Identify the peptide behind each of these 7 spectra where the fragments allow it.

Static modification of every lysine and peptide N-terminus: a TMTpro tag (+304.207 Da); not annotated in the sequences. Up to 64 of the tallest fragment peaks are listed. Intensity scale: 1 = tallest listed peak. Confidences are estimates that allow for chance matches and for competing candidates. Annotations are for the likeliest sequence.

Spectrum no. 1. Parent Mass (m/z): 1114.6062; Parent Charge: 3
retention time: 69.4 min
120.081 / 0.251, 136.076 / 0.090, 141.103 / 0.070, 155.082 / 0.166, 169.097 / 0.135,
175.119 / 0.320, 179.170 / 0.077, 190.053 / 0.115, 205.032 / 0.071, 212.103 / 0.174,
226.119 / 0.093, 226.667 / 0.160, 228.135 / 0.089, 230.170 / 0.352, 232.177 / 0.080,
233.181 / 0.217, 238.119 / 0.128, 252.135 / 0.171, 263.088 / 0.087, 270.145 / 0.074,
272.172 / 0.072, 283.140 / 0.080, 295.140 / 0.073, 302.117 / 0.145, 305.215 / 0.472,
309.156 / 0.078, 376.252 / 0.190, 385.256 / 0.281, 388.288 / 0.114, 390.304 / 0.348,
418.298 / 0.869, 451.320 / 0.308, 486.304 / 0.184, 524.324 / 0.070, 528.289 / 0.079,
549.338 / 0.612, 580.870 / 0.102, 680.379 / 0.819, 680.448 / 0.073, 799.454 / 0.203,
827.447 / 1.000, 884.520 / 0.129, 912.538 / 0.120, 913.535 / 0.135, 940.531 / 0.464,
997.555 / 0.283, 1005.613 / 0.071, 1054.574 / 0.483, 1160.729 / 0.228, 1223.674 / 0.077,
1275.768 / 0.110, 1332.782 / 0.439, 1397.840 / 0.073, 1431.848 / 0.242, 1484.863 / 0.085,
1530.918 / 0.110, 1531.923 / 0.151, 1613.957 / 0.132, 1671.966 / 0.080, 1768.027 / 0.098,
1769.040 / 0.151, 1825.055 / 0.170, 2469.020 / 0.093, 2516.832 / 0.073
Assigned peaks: 175.119 (y1 +R); 385.256 (y3 +PI); 486.304 (y4 +T); 1160.729 (y7 +ELK); 580.870 (y7^2); 1275.768 (y8 +D); 1332.782 (y9 +G); 1431.848 (y10 +V); 1530.918 (y11 +V); 418.298 (b1 +I); 549.338 (b2 +M); 680.379 (b3 +M); 827.447 (b4 +F); 940.531 (b5 +I); 997.555 (b6 +G); 1054.574 (b7 +G); 1613.957 (y12-CH4SO); 1768.027 (y14-CH4SO); 1825.055 (y15-CH4SO); 390.304 (a1); 799.454 (a4); 912.538 (a5); 141.103 (PA-CO internal); 155.082 (GP internal); 169.097 (PA internal); 212.103 (GGP internal); 226.119 (GPA internal); 228.135 (IGG internal); 252.135 (PAT-H2O internal); 263.088 (MM internal); 270.145 (PAT internal); 283.140 (QGP internal); 302.117 (PGM[Oxidation] internal); 120.081 (imm. F); 305.215 (cleaved tag); 913.535 (a5 M+1); 1531.923 (y11 M+1); 1769.040 (y14-CH4SO M+1)
First choice: IMMFIGGPATQGPGM[Oxidation]VVGDELKTPIR with an M+2 precursor (good); or IMMFIGGPATQ[Deamidated]GPGM[Oxidation]VVGDELKTPIR with an M+1 precursor (speculative)
The 1 Da shift has two readings: isotope or deamidation.
Bond coverage: 15 of 25; Species: Homo sapiens

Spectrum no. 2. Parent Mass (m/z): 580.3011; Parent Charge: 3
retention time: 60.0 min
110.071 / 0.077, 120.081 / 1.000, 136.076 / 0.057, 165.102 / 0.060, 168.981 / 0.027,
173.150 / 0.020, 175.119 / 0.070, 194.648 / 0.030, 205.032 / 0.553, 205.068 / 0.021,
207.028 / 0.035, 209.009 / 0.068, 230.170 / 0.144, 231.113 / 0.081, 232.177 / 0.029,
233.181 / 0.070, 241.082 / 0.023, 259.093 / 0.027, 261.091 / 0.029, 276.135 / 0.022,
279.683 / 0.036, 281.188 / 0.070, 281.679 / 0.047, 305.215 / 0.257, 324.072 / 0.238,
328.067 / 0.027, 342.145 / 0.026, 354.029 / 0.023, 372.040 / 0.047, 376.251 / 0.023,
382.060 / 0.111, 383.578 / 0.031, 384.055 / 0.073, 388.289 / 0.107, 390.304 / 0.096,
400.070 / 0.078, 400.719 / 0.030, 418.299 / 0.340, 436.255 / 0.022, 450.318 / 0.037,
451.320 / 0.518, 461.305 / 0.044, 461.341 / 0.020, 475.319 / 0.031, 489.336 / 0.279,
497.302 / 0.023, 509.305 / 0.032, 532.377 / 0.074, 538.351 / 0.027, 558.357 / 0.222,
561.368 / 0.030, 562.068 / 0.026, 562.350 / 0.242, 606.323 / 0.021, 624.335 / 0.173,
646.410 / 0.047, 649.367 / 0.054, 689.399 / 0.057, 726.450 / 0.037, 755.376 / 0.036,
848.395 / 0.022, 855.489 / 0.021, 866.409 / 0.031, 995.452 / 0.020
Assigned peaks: 451.320 (y1 +K); 726.450 (y3 +FQ); 855.489 (y4 +E); 418.299 (b1 +L); 489.336 (b2 +A); 624.335 (b3 +C[Dioxidation]); 755.376 (b4 +M); 561.368 (y2-H2O); 562.350 (y2-NH3); 281.679 (y2-NH3^2); 606.323 (b3-H2O); 866.409 (b5-H2O); 995.452 (b6-H2O); 390.304 (a1); 461.341 (a2); 241.082 (EE-H2O internal); 259.093 (EE internal); 261.091 (ME internal); 276.135 (FQ internal); 120.081 (imm. F); 305.215 (cleaved tag)
First choice: LAC[Dioxidation]MEEFQK (good)
Bond coverage: 7 of 8; Species: Homo sapiens

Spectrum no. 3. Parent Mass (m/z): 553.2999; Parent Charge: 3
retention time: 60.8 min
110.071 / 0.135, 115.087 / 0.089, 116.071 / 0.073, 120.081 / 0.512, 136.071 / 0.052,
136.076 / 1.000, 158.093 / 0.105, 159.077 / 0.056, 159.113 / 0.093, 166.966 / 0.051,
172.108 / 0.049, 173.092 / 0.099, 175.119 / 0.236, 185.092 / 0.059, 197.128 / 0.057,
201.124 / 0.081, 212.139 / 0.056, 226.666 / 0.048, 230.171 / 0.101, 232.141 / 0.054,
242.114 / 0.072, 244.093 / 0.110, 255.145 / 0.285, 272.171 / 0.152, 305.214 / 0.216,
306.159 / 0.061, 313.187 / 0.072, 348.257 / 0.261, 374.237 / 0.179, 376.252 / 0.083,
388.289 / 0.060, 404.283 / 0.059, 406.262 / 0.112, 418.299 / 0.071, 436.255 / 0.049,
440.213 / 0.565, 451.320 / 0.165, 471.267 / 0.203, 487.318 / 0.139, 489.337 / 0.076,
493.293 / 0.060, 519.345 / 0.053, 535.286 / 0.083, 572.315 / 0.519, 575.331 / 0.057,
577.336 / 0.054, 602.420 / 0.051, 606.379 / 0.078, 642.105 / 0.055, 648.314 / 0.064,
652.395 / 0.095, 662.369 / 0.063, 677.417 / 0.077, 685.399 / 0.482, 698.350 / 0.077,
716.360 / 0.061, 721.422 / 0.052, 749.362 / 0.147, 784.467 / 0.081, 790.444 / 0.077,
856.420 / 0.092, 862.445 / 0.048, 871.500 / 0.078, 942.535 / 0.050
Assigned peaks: 175.119 (y1 +R); 272.171 (y2 +P); 471.267 (y4 +AQ); 572.315 (y5 +T); 685.399 (y6 +L); 784.467 (y7 +V); 871.500 (y8 +S); 436.255 (y8^2); 942.535 (y9 +A); 440.213 (b1 +C[Dioxidation]); 716.360 (b3 +LY); 158.093 (y1-NH3); 255.145 (y2-NH3); 535.286 (b2-H2O); 698.350 (b3-H2O); 856.420 (b5-H2O); 159.077 (AS internal); 173.092 (TA internal); 136.076 (imm. Y); 305.214 (cleaved tag)
First choice: C[Dioxidation]LYASVLTAQPR (good)
Bond coverage: 9 of 11; Species: Homo sapiens

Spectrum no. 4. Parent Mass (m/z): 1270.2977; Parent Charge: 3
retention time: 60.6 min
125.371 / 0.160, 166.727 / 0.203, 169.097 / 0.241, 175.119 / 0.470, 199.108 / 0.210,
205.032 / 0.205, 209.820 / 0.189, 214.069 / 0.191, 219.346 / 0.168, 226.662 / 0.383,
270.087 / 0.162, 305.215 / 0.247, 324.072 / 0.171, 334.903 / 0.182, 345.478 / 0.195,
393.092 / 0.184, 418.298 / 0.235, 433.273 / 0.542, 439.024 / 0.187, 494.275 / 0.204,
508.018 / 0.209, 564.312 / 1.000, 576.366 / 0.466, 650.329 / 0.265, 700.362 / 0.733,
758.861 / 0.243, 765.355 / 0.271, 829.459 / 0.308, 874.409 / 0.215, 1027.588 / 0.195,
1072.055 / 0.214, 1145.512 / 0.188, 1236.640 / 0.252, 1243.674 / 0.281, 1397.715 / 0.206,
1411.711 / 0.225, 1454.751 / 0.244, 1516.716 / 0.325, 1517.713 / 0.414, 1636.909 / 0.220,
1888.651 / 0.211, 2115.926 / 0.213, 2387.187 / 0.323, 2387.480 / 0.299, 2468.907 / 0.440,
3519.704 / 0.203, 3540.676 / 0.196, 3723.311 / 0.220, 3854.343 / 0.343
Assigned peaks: 175.119 (y1 +R); 650.329 (y6); 765.355 (y7 +D); 1516.716 (y16); 758.861 (y16^2); 418.298 (b1 +L); 576.366 (b3 +AS); 1236.640 (b11); 305.215 (cleaved tag); 1517.713 (y16 M+1)
First choice: LASPSGSTSSGLEVVAPEGTSAPGGGPGTLDDSATICR with an M+3 precursor (tentative)

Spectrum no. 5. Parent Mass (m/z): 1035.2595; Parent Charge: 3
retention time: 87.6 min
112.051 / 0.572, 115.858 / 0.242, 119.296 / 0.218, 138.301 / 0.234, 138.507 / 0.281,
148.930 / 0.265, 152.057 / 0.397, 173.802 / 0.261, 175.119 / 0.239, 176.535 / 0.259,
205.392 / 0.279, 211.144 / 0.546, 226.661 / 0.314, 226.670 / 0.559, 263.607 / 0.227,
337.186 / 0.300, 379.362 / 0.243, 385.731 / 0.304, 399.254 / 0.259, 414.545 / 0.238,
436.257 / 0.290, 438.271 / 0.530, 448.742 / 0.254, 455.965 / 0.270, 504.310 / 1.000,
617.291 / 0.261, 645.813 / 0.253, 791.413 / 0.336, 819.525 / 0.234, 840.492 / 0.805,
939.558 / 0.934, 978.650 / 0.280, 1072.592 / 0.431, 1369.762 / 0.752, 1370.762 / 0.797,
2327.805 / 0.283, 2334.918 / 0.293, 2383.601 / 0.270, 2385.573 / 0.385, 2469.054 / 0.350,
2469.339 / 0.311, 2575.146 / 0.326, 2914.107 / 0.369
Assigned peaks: 175.119 (y1 +R); 791.413 (y9); 1072.592 (y12 +PAL); 1369.762 (y15 +PTV); 504.310 (b3 +AGA); 840.492 (b7); 939.558 (b8 +V); 337.186 (APPA internal); 436.257 (PPAAV internal); 1370.762 (y15 M+1)
First choice: AGAPPAAVPIIN[Deamidated]MILPTVPALPGPGPGPGR (speculative); or AGAPPAAVPIINMILPTVPALPGPGPGPGR with an M+1 precursor (speculative)
The 1 Da shift has two readings: isotope or deamidation.

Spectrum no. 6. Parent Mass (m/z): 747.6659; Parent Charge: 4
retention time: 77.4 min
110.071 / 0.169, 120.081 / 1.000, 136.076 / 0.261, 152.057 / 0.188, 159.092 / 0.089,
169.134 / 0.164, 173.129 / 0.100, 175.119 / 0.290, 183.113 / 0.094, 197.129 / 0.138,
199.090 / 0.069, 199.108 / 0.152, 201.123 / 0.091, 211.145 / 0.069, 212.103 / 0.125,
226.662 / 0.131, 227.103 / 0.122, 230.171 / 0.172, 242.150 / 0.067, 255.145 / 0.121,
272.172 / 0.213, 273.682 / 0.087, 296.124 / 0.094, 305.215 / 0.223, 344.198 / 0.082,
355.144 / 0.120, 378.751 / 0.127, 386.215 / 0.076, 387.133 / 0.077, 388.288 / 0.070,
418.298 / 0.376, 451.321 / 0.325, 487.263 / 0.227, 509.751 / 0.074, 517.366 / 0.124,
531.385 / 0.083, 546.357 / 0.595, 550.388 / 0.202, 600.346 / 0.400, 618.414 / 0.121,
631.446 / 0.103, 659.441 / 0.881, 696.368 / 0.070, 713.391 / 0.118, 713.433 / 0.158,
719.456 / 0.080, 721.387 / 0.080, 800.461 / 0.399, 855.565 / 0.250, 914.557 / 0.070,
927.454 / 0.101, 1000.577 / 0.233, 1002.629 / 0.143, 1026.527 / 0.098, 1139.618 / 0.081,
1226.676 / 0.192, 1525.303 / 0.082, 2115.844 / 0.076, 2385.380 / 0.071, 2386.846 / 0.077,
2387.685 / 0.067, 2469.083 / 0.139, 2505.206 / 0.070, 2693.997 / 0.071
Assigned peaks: 175.119 (y1 +R); 272.172 (y2 +P); 386.215 (y3 +N); 487.263 (y4 +T); 600.346 (y5 +L); 713.433 (y6 +I); 800.461 (y7 +S); 1000.577 (y9 +SL); 1226.676 (y11 +PE); 418.298 (b1 +L); 546.357 (b2 +Q); 659.441 (b3 +L); 855.565 (b5 +PV); 1002.629 (b6 +F); 255.145 (y2-NH3); 927.454 (y16-H2O^2); 631.446 (a3); 169.134 (PV-CO internal); 173.129 (SL-CO internal); 183.113 (SL-H2O internal); 197.129 (PV internal); 199.108 (PE-CO internal); 201.123 (SL internal); 211.145 (LP internal); 212.103 (NP internal); 227.103 (PE internal); 242.150 (QL internal); 344.198 (PVF internal); 120.081 (imm. F); 305.215 (cleaved tag)
First choice: LQLPVFLQQM[Oxidation]QNPESLSILTNPR with an M+1 precursor (good); or LQLPVFLQQM[Oxidation]QN[Deamidated]PESLSILTNPR (speculative)
The 1 Da shift has two readings: isotope or deamidation.
Bond coverage: 14 of 22; Species: Homo sapiens

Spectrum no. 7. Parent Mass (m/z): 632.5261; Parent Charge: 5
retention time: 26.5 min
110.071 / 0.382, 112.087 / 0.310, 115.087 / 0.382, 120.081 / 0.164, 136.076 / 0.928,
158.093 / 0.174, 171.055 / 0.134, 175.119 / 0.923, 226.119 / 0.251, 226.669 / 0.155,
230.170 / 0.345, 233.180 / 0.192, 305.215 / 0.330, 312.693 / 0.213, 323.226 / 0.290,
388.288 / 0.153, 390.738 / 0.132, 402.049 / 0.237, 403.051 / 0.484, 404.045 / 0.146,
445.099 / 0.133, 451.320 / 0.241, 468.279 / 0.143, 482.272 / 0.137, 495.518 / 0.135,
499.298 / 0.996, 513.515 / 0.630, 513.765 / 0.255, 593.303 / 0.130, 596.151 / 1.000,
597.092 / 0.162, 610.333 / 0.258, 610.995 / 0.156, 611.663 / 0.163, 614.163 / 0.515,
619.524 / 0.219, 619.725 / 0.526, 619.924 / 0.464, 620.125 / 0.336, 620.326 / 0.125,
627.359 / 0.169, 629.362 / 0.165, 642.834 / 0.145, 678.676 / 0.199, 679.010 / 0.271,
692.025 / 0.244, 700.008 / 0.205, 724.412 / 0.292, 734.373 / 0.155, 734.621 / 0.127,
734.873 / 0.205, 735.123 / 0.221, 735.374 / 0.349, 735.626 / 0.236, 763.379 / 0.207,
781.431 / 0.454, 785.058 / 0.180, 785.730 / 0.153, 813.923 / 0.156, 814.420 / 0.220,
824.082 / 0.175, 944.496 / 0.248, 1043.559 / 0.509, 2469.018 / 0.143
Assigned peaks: 175.119 (y1 +R); 499.298 (y4 +PQV); 627.359 (y5 +Q); 724.412 (y6 +P); 781.431 (y7 +G); 944.496 (y8 +Y); 1043.559 (y9 +V); 813.923 (y14^2); 692.025 (y18^3); 468.279 (b1 +Y); 312.693 (b2^2 +R); 158.093 (y1-NH3); 482.272 (y4-NH3); 610.333 (y5-NH3); 619.524 (precursor-CH4SO^5); 112.087 (imm. R-NH3); 136.076 (imm. Y); 305.215 (cleaved tag); 619.725 (precursor-CH4SO^5 M+1); 619.924 (precursor-CH4SO^5 M+2); 620.125 (precursor-CH4SO^5 M+3); 814.420 (y14^2 M+1)
First choice: YRPSM[Oxidation]EGYRAPSRQDVYGPQPQVR with an M+1 precursor (good)
Bond coverage: 11 of 23; Species: Homo sapiens

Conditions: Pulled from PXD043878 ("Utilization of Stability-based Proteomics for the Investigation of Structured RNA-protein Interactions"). This one is from Homo sapiens. Experimental condition: strain: LNCaP; material: nuclear lysate. Digestion was done with trypsin. Precursors were fragmented using HCD; instrument: Orbitrap Exploris 480.